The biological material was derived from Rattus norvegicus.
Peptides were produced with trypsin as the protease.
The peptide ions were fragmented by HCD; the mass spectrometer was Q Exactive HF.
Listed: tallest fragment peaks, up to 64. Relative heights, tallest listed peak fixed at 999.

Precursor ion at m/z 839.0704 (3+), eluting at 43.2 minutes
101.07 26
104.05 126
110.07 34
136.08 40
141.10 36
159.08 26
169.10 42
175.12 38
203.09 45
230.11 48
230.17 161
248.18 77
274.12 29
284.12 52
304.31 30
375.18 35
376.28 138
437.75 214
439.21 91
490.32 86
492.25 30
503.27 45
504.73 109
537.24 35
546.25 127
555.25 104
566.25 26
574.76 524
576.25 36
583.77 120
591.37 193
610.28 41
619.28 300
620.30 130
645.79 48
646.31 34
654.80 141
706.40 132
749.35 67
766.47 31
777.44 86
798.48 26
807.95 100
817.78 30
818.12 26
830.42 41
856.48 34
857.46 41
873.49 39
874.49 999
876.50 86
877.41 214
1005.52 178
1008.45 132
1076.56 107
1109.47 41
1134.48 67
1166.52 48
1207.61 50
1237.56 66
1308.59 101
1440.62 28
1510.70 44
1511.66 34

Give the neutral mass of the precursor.
2514.189 Da, where the mass equals 3 times (m/z − 1.00728).

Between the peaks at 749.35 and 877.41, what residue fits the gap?
A residue mass of 128.06, that of glutamine (Q), matches the observed gap of 128.06.

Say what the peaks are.
874.49 [y6]; 877.41 [b5]; 437.75 [y6 2+]; 591.37 [y3]; 1005.52 [y7]; 230.17 [intact tag]; 376.28 [y1]; 706.40 [y4]; 1008.45 [b6]; 104.05 [immonium M]; 1076.56 [y8]; 1308.59 [b10]; 490.32 [y2]; 777.44 [y5]; 749.35 [b4]; 1237.56 [b9]; 284.12 [PAD internal]; 1207.61 [y9]; 1166.52 [b8]; 230.11 [TGA internal]; 503.27 [y7 2+]; 203.09 [AM internal]; 169.10 [PA internal]; 857.46 [y6-NH3]; 141.10 [PA-CO internal]; 856.48 [y6-H2O]; 492.25 [b2]; 274.12 [AAM internal]; 101.07 [immonium Q]; 159.08 [TG internal]

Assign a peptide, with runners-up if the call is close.
#1 [TMT6plex]-MMQEQMTGAAMAMPADTNK[TMT6plex]: firm

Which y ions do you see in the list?
y1, y2, y3, y4, y5, y6, y7, y8 and y9.

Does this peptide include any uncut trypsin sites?
No.